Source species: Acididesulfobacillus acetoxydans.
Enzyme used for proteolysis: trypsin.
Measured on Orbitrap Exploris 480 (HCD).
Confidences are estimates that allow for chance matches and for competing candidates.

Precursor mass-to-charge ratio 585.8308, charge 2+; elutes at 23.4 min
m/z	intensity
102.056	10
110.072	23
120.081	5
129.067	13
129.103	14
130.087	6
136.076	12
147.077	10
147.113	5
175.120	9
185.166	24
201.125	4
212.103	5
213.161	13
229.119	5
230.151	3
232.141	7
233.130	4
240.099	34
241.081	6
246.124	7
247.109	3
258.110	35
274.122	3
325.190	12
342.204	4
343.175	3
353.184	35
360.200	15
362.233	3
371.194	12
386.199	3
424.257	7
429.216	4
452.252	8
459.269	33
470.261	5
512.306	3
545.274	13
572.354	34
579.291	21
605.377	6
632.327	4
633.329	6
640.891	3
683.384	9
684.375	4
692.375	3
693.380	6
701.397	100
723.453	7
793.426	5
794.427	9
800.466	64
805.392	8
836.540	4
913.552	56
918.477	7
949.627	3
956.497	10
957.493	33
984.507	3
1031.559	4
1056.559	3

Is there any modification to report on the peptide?
The answer is no.

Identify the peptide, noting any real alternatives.
EQLVEIVQGR
Probability: 99%

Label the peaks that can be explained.
a1 = 102.06, y1 = 175.12, LV-CO internal = 185.17, VE-CO internal = 201.13, LV internal = 213.16, VE internal = 229.12, y2 = 232.14, b2-H2O = 240.10, b2-NH3 = 241.08, b2 = 258.11, LVE internal = 342.20, y3-NH3 = 343.18, b3-H2O = 353.18, y3 = 360.20, b3 = 371.19, b4-H2O = 452.25, y4 = 459.27, b4 = 470.26, y9-H2O^2 = 512.31, y5 = 572.35, y6-H2O = 683.38, y6-NH3 = 684.38, y6 = 701.40, b7-NH3 = 794.43, y7 = 800.47, y8 = 913.55

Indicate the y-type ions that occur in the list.
y1, y2, y3, y4, y5, y6, y7 and y8.

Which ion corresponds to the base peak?
What appears at m/z 701.397 is y6, namely the last 6 residues (EIVQGR), charge 1+.

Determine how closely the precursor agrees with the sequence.
Since the calculated m/z is 585.8275, the error works out to +5.6 ppm.

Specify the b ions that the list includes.
b2, b3 and b4.